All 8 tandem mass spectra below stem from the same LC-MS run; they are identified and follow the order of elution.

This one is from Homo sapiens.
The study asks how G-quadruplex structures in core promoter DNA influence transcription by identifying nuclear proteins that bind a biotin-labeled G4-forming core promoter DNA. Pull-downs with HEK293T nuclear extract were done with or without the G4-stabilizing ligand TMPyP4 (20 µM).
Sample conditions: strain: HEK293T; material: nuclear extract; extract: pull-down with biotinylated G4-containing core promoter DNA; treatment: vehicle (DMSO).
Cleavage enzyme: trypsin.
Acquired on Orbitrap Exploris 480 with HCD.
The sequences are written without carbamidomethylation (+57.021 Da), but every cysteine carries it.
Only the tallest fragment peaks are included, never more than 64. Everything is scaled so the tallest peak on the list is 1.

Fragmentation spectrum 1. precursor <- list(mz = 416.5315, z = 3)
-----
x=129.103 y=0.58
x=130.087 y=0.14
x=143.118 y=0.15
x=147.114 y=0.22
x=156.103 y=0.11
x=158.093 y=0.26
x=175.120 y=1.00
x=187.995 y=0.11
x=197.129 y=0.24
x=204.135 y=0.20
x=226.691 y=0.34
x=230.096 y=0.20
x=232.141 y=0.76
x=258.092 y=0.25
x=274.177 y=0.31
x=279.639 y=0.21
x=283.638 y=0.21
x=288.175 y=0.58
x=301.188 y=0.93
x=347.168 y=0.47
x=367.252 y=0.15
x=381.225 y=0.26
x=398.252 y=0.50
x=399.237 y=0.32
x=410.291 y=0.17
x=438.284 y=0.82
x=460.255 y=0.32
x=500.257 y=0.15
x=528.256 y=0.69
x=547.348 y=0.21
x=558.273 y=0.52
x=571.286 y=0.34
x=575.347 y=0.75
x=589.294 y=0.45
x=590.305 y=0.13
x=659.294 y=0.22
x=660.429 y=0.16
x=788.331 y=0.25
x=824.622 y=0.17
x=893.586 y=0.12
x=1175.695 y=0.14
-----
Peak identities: 175.120 is y1, 232.141 is y2, 347.168 is y3, 460.255 is y4, 589.294 is y5, 528.256 is b5, 659.294 is b6, 788.331 is b7, 158.093 is y1-NH3, 571.286 is y5-H2O, 500.257 is a5
Call: ERANGMELDGR (99%)
Looks chimeric with: RPIAHLPCPGK [z=3] - 147.114 is y1, 204.135 is y2, 301.188 is y3, 438.284 is b4, 558.273 is y5, 575.347 is b5

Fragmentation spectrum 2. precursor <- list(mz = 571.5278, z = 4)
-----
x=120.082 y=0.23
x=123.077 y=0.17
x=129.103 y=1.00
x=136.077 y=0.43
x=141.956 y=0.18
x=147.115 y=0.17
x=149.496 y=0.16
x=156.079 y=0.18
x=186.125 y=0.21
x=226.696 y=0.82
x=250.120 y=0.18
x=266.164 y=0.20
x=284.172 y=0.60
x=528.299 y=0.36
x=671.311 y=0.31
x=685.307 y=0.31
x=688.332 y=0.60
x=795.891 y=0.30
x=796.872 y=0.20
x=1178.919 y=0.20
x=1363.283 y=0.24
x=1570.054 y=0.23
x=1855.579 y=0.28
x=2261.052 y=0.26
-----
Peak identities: 147.115 is y1, 284.172 is y2, 528.299 is y4, 688.332 is y5, 795.891 is y12++, 186.125 is b2, 685.307 is b11++, 129.103 is y1-H2O, 266.164 is y2-H2O, 671.311 is y5-NH3, 120.082 is immonium F, 136.077 is immonium Y
Call: GKNYTEEEDRFLICMLHK (90%)

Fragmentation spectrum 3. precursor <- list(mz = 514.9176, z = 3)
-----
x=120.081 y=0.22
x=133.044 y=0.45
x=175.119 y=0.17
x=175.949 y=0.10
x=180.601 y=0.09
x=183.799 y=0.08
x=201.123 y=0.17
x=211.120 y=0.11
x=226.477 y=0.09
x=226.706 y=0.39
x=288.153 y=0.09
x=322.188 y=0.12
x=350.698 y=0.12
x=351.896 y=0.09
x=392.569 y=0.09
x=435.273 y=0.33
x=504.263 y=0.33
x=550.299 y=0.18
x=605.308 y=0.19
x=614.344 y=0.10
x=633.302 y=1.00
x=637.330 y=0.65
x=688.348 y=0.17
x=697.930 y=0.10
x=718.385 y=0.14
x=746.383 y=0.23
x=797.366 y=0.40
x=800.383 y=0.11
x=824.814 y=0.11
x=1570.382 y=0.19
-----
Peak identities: 175.119 is y1, 322.188 is y2, 435.273 is y3, 550.299 is y4, 637.330 is y5, 797.366 is y6, 504.263 is b4, 633.302 is b5, 746.383 is b6, 211.120 is b2-NH3, 605.308 is a5, 718.385 is a6, 120.081 is immonium F, 133.044 is immonium C(cam)
Call: ARFEELCSDLFR (99%)

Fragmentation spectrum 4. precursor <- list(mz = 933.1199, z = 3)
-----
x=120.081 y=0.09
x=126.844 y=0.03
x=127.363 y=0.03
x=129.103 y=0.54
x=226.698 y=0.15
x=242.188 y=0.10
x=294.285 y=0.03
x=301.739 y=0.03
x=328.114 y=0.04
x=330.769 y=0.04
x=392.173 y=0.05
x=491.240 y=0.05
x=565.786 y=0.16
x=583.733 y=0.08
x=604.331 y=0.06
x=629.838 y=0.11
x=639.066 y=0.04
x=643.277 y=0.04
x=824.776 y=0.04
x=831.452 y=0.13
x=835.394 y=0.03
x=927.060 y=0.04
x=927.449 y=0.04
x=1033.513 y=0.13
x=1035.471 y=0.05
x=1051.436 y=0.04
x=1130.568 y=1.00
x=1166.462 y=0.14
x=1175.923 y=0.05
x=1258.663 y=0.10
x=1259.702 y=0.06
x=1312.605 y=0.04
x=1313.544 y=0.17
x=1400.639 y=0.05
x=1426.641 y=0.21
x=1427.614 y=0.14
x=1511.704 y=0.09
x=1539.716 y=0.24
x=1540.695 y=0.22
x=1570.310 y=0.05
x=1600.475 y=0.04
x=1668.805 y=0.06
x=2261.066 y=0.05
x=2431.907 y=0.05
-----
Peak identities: 392.173 is y3, 491.240 is y4, 604.331 is y5, 831.452 is y7, 1033.513 is y9, 1130.568 is y10, 565.786 is y10++, 1258.663 is y11, 629.838 is y11++, 1051.436 is b8, 1166.462 is b9, 583.733 is b9++, 1313.544 is b10, 1539.716 is b12, 328.114 is b3-H2O, 1511.704 is a12, 927.449 is parent-NH3+++, 242.188 is internal IK, 120.081 is immonium F
Call: DTEQYEREDFLIKPSDNLIVCGR (90%)

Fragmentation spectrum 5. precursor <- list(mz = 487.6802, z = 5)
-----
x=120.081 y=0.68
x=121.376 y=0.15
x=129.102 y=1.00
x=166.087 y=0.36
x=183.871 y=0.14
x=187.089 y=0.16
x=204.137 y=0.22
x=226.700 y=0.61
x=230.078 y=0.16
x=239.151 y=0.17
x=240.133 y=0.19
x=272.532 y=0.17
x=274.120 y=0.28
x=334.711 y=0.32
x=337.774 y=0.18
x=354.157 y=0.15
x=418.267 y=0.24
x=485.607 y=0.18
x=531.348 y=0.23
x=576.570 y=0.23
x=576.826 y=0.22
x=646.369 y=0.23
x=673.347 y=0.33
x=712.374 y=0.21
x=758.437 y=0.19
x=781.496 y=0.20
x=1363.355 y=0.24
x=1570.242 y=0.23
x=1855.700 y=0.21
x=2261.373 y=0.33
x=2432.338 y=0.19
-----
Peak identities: 204.137 is y2, 418.267 is y4, 531.348 is y5, 334.711 is y6++, 781.496 is y7, 485.607 is y13+++, 129.102 is y1-H2O
Call: IQKEPTAVLKDEAMVLHLTLGK (90%)

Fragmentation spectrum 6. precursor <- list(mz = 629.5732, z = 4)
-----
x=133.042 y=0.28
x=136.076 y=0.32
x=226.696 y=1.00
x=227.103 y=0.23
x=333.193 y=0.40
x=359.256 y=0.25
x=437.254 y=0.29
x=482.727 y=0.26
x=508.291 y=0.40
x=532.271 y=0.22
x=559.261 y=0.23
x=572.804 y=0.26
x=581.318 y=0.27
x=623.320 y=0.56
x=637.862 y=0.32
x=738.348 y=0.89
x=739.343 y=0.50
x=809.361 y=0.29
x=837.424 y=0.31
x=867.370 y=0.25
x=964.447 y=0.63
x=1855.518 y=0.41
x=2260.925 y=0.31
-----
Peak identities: 437.254 is y3, 508.291 is y4, 623.320 is y5, 738.348 is y6, 837.424 is y7, 581.318 is b10++, 637.862 is b11++, 572.804 is b10-NH3++, 227.103 is internal PE, 133.042 is immonium C(cam), 136.076 is immonium Y
Call: IIHTDIKPENILMCVDDAYVR (90%)

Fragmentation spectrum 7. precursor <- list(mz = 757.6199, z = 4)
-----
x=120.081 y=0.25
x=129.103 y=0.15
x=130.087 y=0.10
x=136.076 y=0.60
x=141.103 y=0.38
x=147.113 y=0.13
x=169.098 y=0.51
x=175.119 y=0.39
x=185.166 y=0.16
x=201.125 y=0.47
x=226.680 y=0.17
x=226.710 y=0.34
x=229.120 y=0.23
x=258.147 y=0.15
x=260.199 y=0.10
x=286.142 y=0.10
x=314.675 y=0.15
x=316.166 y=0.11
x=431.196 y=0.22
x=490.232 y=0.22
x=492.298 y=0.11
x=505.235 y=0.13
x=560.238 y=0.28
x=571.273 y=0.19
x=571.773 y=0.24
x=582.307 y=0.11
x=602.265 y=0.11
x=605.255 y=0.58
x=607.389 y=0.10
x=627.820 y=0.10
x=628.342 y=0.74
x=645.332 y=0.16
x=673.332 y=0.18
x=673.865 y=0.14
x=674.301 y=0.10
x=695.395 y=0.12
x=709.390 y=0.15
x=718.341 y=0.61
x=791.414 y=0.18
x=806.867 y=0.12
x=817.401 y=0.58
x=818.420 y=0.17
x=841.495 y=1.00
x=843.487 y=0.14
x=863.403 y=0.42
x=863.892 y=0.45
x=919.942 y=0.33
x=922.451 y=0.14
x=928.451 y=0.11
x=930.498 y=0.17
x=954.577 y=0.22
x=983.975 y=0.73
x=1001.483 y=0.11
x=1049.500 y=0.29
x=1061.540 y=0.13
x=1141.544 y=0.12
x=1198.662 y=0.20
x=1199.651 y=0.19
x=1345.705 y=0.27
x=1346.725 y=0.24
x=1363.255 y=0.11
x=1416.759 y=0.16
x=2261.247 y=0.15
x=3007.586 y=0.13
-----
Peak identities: 175.119 is y1, 490.232 is y4, 605.255 is y5, 718.341 is y6, 817.401 is y7, 930.498 is y8, 1061.540 is y9, 492.298 is b4, 863.403 is b15++, 919.942 is b16++, 983.975 is b17++, 1049.500 is b18++, 928.451 is y16-H2O++, 120.081 is immonium F
Call: LLQHMDETVSFHATDLQMLVLDEADR (90%)

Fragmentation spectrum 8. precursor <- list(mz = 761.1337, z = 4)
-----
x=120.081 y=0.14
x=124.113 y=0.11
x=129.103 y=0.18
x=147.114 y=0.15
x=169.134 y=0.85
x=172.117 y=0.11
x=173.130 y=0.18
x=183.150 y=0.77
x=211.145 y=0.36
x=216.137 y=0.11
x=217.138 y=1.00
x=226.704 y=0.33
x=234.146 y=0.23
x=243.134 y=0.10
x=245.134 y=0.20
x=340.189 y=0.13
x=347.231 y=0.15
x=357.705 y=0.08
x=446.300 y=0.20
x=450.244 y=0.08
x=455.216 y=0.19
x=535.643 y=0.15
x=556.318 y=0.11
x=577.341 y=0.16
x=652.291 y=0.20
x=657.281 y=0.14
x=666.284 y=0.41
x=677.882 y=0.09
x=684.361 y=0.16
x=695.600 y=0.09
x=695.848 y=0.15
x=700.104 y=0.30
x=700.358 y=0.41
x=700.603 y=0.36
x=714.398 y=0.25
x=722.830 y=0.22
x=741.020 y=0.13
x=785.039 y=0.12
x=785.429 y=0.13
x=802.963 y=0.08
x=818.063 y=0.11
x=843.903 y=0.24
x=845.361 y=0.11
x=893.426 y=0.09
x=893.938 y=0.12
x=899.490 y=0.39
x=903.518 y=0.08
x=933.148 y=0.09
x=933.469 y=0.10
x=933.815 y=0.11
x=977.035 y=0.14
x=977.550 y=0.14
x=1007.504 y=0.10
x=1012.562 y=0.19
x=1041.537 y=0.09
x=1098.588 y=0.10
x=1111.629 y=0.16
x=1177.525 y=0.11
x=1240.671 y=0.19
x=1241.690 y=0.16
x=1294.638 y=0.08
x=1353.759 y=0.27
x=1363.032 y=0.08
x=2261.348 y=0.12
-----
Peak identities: 147.114 is y1, 234.146 is y2, 347.231 is y3, 446.300 is y4, 577.341 is y5, 714.398 is y6, 357.705 is y6++, 785.429 is y7, 899.490 is y8, 450.244 is y8++, 1012.562 is y9, 1111.629 is y10, 556.318 is y10++, 1240.671 is y11, 1353.759 is y12, 903.518 is y16++, 977.035 is y17++, 1041.537 is y18++, 1098.588 is y19++, 933.148 is y24+++, 700.104 is y24++++, 245.134 is b2, 129.103 is y1-H2O, 216.137 is y2-H2O, 217.138 is a2, 340.189 is internal PLE, 455.216 is internal PLED, 120.081 is immonium F, 700.358 is y24++++ 13C, 700.603 is y24++++ 13C2
Call: IMPLEDM(+15.99)NEFTTHILEVINAHMVLSK (98%)